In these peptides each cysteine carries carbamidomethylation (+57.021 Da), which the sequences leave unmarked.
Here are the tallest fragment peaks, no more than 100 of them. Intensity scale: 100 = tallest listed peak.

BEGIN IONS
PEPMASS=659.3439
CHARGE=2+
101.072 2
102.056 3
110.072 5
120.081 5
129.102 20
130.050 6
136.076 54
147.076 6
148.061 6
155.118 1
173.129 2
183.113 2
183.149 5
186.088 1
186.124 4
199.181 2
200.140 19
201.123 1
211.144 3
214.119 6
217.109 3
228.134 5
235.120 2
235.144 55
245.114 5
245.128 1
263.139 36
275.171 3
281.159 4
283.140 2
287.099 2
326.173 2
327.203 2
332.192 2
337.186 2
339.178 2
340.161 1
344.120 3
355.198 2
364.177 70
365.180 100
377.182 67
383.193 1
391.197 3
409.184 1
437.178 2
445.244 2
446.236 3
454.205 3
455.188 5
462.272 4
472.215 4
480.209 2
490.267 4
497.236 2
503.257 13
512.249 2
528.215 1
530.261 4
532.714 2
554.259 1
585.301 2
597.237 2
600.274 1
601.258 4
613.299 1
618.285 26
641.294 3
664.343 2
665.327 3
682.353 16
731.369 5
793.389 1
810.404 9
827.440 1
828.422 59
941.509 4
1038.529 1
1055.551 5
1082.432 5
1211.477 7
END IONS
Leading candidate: YVNLPIN[Deamidated]GNGKQ (almost certain, 99%)
Mods: deamidation on N7
Calculated monoisotopic mass: 1316.6725 Da
Explained intensity: 56%
Cleavages seen: 10 of 11
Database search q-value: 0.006
Source protein: Glutathione S-transferase P (GSTP1, P09211)
Protein positions: 199-210
Residues the ladder does not order: Y1-V2
Interpreted peaks:
- y1, 147.08
- y2, 275.17
- y3, 332.19
- y4, 446.24
- y5, 503.26
- y6, 618.29
- y7, 731.37
- y8, 828.42
- y9, 941.51
- y10, 1055.55
- b2, 263.14
- b3, 377.18
- b4, 490.27
- y1-NH3, 130.05
- y6-NH3, 601.26
- y10-NH3, 1038.53
- b2-H2O, 245.13
- a2, 235.14
- a4, 462.27
- internal-LP-CO, 183.15
- internal-GK, 186.12
- internal-NL-CO, 200.14
- internal-LP, 211.14
- internal-VN, 214.12
- internal-NL, 228.13
- internal-N[Deamidated]GN, 287.10
- internal-PIN[Deamidated], 326.17
- internal-VNL, 327.20
- internal-N[Deamidated]GNG, 344.12
- internal-PIN[Deamidated]G, 383.19
- internal-PIN[Deamidated]GN, 497.24
- internal-PIN[Deamidated]GNG, 554.26
- immonium Q, 101.07
- immonium Y, 136.08

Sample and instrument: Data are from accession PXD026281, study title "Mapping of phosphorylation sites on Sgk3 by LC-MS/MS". The sample originates from Homo sapiens. Affinity- and ion-exchange-purified Sgk3 was reduced, alkylated with iodoacetamide, digested with GluC in urea/ammonium bicarbonate, and desalted on C18 stagetips. Nano-LC on a C18 column with a 60 min gradient, then data-dependent HCD on a Q Exactive HF or HF-X. The sample: strain: HEK 293T cells (expression host); material: purified recombinant Sgk3 protein; extract: GluC digest. Digest: Glu-C. Peaks come from MaxQuant's processed lists, in which most multiply charged fragments are given as 1+.